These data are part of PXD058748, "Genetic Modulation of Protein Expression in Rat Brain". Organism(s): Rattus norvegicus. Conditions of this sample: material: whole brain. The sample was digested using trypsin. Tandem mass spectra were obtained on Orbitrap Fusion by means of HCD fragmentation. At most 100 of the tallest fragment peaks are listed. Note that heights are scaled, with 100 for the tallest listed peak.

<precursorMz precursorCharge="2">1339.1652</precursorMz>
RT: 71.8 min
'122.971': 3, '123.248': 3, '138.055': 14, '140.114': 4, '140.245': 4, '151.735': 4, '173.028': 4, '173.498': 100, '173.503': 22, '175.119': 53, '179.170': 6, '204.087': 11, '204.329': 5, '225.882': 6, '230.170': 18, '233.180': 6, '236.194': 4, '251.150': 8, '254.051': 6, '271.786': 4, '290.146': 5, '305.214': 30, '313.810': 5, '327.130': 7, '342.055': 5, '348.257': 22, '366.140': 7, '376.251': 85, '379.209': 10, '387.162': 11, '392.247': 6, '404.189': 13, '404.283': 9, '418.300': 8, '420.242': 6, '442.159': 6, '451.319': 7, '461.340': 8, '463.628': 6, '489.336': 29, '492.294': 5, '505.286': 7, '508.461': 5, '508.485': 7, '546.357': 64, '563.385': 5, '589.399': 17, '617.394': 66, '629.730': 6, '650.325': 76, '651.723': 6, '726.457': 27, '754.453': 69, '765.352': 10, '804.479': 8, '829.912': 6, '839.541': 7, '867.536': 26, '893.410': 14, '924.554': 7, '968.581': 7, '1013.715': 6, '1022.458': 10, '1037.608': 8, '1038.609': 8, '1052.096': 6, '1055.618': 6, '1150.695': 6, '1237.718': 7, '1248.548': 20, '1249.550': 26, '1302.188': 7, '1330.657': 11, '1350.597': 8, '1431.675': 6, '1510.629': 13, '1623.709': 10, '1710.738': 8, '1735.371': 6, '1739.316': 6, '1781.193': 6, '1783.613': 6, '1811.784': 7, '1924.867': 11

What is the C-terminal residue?
That is arginine (R).

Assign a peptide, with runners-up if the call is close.
(tmtpro)-ALGAHLTSIC(cam)TPEEQDFVNDR (almost certain, 99%)

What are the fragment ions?
y1 (175.119), internal HL (251.150), y2 (290.146), intact tag (305.214), a1 (348.257), b1 (376.251), internal LGAH (379.209), y3-17 (387.162), y3 (404.189), a2 (461.340), b2 (489.336), b3 (546.357), a4 (589.399), b4 (617.394), y5 (650.325), a5 (726.457), b5 (754.453), y6 (765.352), a6 (839.541), b6 (867.536), y7 (893.410), b7 (968.581), y8 (1022.458), b8-18 (1037.608), b8-18 13C (1038.609), b8 (1055.618), b9-18 (1150.695), y10 (1248.548), y10 13C (1249.550), prec-17^2+ (1330.657)

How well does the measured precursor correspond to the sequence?
Compared with the calculated m/z (1339.1642), the error amounts to +0.8 ppm.

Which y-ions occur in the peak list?
y1, y2, y3, y5, y6, y7, y8 and y10.

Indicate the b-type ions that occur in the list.
b1, b2, b3, b4, b5, b6, b7 and b8.